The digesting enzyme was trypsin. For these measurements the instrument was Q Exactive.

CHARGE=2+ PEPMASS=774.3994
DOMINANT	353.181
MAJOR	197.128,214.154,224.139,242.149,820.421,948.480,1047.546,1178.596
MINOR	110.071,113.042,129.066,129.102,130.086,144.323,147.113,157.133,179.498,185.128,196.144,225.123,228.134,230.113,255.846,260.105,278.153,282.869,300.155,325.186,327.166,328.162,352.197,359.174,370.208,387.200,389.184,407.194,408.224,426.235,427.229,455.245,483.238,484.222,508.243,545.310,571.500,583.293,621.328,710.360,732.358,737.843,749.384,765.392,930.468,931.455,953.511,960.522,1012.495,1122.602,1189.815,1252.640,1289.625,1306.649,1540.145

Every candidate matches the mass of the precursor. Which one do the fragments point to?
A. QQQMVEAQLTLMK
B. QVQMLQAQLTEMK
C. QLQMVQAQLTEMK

C, peptide QLQMVQAQLTEMK. Looking at matched b and y ions, we get 3 for A, 10 for B and 13 for C.

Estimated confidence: 99%
Peak identities:
- b3-NH3, 353.181
- a2, 214.154
- y8, 948.480
- y7, 820.421
- b2, 242.149
- y9, 1047.546
- b2-H2O, 224.139
- y10, 1178.596
- b3, 370.208
- b4-NH3, 484.222
- y2, 278.153
- y8-NH3, 931.455
- y4, 508.243
- y11, 1306.649
- b3-H2O, 352.197
- parent-H2O²⁺, 765.392
- y1-H2O, 129.102
- b2-NH3, 225.123
- y6, 749.384
- y5, 621.328
- y1, 147.113
- y11-NH3, 1289.625
- int(QMV), 359.174
- int(QM), 260.105
- y6-NH3, 732.358
- y3-H2O, 389.184
- y1-NH3, 130.086
- y3, 407.194
- b4-H2O, 483.238
- int(VQ), 228.134
- y8-H2O, 930.468
- b11-H2O, 1252.640
- int(QAQ), 328.162
- b5-NH3, 583.293
- int(VQAQ), 427.229